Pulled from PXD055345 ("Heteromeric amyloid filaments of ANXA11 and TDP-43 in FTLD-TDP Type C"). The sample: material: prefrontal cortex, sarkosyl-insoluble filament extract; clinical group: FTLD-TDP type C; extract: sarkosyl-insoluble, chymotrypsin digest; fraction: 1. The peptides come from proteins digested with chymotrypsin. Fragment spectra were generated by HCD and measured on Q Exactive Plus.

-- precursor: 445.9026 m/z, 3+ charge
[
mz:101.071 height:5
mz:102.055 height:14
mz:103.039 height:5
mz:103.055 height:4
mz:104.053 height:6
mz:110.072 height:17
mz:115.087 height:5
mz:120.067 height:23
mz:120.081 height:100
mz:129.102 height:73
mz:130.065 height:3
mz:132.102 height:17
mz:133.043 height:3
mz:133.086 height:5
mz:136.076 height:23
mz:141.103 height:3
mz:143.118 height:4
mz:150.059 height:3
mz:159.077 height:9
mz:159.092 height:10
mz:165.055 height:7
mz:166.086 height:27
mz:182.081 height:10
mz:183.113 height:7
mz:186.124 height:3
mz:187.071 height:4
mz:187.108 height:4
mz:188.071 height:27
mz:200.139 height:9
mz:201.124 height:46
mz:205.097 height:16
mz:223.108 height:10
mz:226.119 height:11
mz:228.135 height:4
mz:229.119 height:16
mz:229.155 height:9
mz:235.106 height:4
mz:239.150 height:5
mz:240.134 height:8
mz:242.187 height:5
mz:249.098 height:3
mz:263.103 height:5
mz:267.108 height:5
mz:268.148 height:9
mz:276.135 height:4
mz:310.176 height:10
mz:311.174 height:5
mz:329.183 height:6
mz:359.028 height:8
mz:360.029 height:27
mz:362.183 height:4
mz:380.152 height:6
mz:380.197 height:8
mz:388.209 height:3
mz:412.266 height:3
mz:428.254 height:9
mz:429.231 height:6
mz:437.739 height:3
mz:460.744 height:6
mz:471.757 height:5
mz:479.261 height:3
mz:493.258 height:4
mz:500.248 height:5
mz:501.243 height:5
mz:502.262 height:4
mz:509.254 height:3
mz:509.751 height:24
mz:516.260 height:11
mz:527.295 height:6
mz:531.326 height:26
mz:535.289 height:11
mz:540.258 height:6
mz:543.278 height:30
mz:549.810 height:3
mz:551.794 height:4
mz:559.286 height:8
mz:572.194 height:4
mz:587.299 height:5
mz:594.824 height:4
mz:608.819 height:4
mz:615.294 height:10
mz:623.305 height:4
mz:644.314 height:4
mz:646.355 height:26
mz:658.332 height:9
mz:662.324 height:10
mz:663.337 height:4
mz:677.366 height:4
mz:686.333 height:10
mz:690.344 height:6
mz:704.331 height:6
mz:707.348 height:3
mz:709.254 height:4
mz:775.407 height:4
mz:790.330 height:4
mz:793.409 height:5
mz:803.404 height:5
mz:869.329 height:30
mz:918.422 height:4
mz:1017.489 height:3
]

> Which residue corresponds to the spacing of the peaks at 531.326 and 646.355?
Delta = 115.029; match: aspartate (D) (residue mass 115.027).

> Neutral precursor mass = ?
1334.686 Da, where the mass equals 3 times (m/z − 1.00728).

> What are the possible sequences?
1) KAEVDFDGRVVT, 99%

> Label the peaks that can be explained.
120.081 -> F immonium, 201.124 -> y2-H2O, 543.278 -> b5, 531.326 -> y5, 646.355 -> y6, 509.751 -> b9²⁺, 120.067 -> y1, 102.055 -> y1-H2O, 200.139 -> b2, 428.254 -> b4, 559.286 -> b10²⁺, 183.113 -> b2-NH3, 329.183 -> b3, 690.344 -> b6, 501.243 -> b9-NH3²⁺, 311.174 -> b3-H2O, 608.819 -> b11²⁺, 775.407 -> y7-H2O, 412.266 -> internal-GRVV, 388.209 -> y7-H2O²⁺

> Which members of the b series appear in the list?
b2, b3, b4, b5, b6, b9, b10 and b11.

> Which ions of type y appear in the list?
y1, y5 and y6.

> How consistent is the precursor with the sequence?
The computed m/z is 445.9016; the error is therefore +2.2 ppm.